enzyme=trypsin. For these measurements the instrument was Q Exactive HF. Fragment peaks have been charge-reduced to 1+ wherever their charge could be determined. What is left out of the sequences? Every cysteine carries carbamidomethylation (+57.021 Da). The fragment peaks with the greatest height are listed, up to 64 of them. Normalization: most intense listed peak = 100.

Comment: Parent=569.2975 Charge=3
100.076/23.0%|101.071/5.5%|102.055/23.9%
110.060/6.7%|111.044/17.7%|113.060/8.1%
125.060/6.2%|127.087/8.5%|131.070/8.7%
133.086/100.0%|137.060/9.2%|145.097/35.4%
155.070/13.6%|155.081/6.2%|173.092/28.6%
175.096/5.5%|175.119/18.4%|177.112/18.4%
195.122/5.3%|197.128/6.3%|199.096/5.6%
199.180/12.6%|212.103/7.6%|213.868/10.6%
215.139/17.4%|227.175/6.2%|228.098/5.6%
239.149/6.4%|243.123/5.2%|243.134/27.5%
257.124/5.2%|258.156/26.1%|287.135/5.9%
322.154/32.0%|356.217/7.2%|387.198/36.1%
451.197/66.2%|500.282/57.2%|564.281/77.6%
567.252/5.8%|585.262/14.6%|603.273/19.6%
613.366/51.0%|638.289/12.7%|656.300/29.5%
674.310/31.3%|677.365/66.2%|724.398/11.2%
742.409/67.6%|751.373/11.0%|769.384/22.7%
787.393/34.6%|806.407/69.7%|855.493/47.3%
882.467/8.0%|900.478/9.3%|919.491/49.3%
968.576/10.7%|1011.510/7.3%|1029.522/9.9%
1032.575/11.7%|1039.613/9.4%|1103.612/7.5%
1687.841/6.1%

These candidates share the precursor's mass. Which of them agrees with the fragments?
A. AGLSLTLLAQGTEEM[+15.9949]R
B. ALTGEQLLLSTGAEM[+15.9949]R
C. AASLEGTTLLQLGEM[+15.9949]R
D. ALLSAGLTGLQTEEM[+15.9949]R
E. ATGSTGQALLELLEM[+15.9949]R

It's E: ATGSTGQALLELLEM[+15.9949]R.

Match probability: 0.99
Fragment matches:
- 175.119: y1
- 322.154: y2
- 451.197: y3
- 564.281: y4
- 677.365: y5
- 806.407: y6
- 919.491: y7
- 1032.575: y8
- 1103.612: y9
- 173.092: b2
- 603.273: b7
- 674.310: b8
- 787.393: b9
- 900.478: b10
- 1029.522: b11
- 258.156: y2-CH4SO
- 387.198: y3-CH4SO
- 500.282: y4-CH4SO
- 613.366: y5-CH4SO
- 742.409: y6-CH4SO
- 855.493: y7-CH4SO
- 968.576: y8-CH4SO
- 1039.613: y9-CH4SO
- 155.081: b2-H2O
- 212.103: b3-H2O
- 585.262: b7-H2O
- 656.300: b8-H2O
- 769.384: b9-H2O
- 882.467: b10-H2O
- 1011.510: b11-H2O
- 145.097: a2
- 199.180: internal-LL-CO
- 215.139: internal-LE-CO
- 227.175: internal-LL
- 243.134: internal-LE
- 257.124: internal-GQA
- 287.135: internal-TGQ
- 356.217: internal-LLE
- 101.071: imm. Q
- 102.055: imm. E